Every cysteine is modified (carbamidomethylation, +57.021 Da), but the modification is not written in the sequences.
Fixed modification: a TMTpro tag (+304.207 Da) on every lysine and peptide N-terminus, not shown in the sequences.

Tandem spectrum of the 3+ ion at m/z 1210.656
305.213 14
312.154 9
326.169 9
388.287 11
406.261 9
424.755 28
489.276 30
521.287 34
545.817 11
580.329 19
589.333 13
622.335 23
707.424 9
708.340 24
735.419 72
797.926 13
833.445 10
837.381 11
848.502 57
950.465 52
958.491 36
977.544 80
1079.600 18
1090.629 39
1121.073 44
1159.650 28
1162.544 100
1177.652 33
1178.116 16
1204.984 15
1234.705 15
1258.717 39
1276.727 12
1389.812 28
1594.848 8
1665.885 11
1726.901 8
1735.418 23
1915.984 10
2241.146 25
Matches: {"TDTLLEISVLPLDSYAKPDIEANYQGR": "secure"}
Modified residues: only the fixed ones | Cleavages seen: 17 of 26 | Observed mass: 3628.946 Da
Fragment annotation: 305.213 intact tag; 326.169 int. PLD; 406.261 b1; 521.287 b2; 622.335 b3; 707.424 a4; 708.340 y6; 735.419 b4; 797.926 y11^2; 833.445 y12^2; 837.381 y7; 848.502 b5; 950.465 y8; 958.491 y14^2; 977.544 b6; 1090.629 b7; 1121.073 y17^2; 1159.650 b8-H2O; 1162.544 y10; 1177.652 b8; 1204.984 precursor-NH3^3; 1234.705 b17^2; 1258.717 b9-H2O; 1276.727 b9; 1389.812 b10; 1594.848 y11; 1665.885 y12; 1915.984 y14; 2241.146 y17

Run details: Protease used: trypsin. MS instrument: Orbitrap Fusion Lumos.